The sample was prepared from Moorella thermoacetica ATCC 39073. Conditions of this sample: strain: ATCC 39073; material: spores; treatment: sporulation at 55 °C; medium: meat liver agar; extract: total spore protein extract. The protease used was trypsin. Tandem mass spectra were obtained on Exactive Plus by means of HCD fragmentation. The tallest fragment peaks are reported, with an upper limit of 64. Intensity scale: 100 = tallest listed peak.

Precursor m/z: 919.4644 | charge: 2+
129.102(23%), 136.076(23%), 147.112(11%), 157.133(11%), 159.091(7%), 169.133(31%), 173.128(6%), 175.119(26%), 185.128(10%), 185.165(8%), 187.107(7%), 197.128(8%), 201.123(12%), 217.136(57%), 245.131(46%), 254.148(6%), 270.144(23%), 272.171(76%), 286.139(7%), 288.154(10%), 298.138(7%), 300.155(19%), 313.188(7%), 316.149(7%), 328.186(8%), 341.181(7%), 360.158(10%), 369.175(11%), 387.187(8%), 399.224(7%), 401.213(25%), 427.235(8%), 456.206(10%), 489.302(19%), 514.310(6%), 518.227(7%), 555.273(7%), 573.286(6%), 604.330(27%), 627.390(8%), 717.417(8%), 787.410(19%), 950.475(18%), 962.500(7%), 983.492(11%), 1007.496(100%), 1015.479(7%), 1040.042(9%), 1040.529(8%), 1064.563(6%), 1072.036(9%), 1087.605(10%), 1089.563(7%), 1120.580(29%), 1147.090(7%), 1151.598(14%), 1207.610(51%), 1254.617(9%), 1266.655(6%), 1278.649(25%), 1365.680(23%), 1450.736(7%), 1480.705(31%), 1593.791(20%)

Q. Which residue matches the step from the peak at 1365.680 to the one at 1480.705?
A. For a gap of 115.025, the match is aspartate (D), with residue mass 115.027.

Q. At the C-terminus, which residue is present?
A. Arginine, R.

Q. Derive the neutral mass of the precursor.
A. 1836.914 Da. Working: subtract the proton mass 1.00728 from the m/z, then multiply by 2.

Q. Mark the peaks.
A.
  136.076 Imm-Y
  173.128 SI-CO internal
  175.119 y1
  201.123 SI internal
  217.136 a2
  245.131 b2
  272.171 y2
  298.138 LDS-H2O internal
  316.149 LDS internal
  360.158 MLD internal
  387.187 LDSA internal
  401.213 y3
  787.410 y6
  950.475 y7
  1007.496 y8
  1120.580 y9
  1207.610 y10
  1278.649 y11
  1365.680 y12
  1480.705 y13
  1593.791 y14

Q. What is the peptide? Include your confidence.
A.
1. IMLDSASIGYC[+57.0215]LIEPR, near certain

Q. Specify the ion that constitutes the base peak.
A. At m/z 1007.496: y8, corresponding to the last 8 residues (GYCLIEPR), charge 1+.

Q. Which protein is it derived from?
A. Hemerythrin HHE cation binding domain protein (Moth_1931, Q2RH59), residues 237 to 252; it is shared, with other genes numbering 3.